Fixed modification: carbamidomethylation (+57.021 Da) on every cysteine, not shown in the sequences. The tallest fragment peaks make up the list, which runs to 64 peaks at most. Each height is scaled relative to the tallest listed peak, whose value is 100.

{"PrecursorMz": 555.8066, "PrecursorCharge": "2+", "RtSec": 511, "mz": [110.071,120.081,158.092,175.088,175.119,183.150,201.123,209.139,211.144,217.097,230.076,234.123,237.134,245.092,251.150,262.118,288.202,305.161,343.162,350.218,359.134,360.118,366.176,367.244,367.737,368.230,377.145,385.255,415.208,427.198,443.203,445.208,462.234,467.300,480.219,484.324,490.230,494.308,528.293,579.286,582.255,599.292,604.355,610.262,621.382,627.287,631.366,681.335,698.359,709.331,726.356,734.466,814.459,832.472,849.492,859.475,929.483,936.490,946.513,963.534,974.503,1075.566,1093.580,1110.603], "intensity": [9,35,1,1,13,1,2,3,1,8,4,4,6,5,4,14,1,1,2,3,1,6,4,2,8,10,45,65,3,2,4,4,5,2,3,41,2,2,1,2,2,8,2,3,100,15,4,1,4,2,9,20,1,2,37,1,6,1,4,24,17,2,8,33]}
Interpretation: FNDIHVPIR
Estimated confidence: high
Competing matches: nothing close
Calculated mass: 1109.5982 Da
Precursor mass error: +0.4 ppm
Explained intensity: 89%
Observed mass: 1109.599 Da
Residues the ladder does not order: none
Explained peaks: 175.119 [y1 +R], 288.202 [y2 +I], 385.255 [y3 +P], 484.324 [y4 +V], 621.382 [y5 +H], 734.466 [y6 +I], 367.737 [y6^2], 849.492 [y7 +D], 963.534 [y8 +N], 262.118 [b2 +FN], 377.145 [b3 +D], 490.230 [b4 +I], 627.287 [b5 +H], 726.356 [b6 +V], 936.490 [b8 +PI], 158.092 [y1-NH3], 367.244 [y3-H2O], 368.230 [y3-NH3], 467.300 [y4-NH3], 604.355 [y5-NH3], 832.472 [y7-NH3], 946.513 [y8-NH3], 245.092 [b2-NH3], 359.134 [b3-H2O], 360.118 [b3-NH3], 610.262 [b5-NH3], 709.331 [b6-NH3], 234.123 [a2], 462.234 [a4], 599.292 [a5], 698.359 [a6], 1110.603 [precursor], 183.150 [int PI-CO], 209.139 [int HV-CO], 211.144 [int PI], 230.076 [int ND], 237.134 [int HV], 251.150 [int IH], 343.162 [int NDI], 350.218 [int IHV], 366.176 [int DIH], 480.219 [int NDIH], 110.071 [immonium H], 120.081 [immonium F]

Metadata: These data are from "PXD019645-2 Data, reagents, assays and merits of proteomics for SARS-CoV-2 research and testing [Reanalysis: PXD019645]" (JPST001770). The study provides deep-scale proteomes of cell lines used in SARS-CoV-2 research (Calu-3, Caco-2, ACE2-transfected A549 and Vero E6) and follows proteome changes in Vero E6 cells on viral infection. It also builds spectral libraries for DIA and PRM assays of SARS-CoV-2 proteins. The enzyme used for digestion was trypsin. Analysis was carried out on Orbitrap Fusion Lumos.